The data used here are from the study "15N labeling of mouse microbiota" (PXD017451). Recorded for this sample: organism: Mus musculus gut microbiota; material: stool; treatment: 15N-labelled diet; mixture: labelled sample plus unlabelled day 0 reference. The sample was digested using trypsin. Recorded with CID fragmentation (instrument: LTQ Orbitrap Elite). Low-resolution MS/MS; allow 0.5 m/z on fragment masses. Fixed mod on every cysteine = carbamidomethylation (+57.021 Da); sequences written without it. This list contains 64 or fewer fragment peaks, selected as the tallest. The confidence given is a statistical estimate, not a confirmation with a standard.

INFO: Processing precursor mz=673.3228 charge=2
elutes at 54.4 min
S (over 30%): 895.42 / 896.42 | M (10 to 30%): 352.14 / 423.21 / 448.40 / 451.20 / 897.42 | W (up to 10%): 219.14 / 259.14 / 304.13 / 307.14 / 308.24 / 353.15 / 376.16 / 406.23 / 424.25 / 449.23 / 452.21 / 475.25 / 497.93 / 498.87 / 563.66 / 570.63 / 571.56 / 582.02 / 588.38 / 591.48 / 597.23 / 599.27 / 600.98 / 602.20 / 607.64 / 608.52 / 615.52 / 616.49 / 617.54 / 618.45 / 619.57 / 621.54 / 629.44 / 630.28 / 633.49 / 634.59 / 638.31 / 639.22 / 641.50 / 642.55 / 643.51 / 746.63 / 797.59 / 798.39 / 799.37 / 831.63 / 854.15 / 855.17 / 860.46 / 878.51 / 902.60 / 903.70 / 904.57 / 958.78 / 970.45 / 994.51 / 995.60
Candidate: FGFVPCYVNSR
Confidence: 99%
Other candidates: none in contention
Modifications: only the fixed ones; Chemical formula: C62H88N16O16S; Monoisotopic mass: 1344.6285 Da; Precursor mass error: +1.9 ppm; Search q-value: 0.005; Measured neutral mass: 1344.631 Da
Ion assignments:
| m/z | ion |
|---|---|
| 352.14 | b3 |
| 353.15 | b3+i |
| 423.21 | a4 |
| 448.40 | y7(2+) |
| 451.20 | b4 |
| 452.21 | b4+i |
| 497.93 | y8(2+) |
| 638.31 | y5 |
| 798.39 | y6 |
| 895.42 | y7 |
| 896.42 | y7+i |
| 994.51 | y8 |
| 995.60 | y8+i |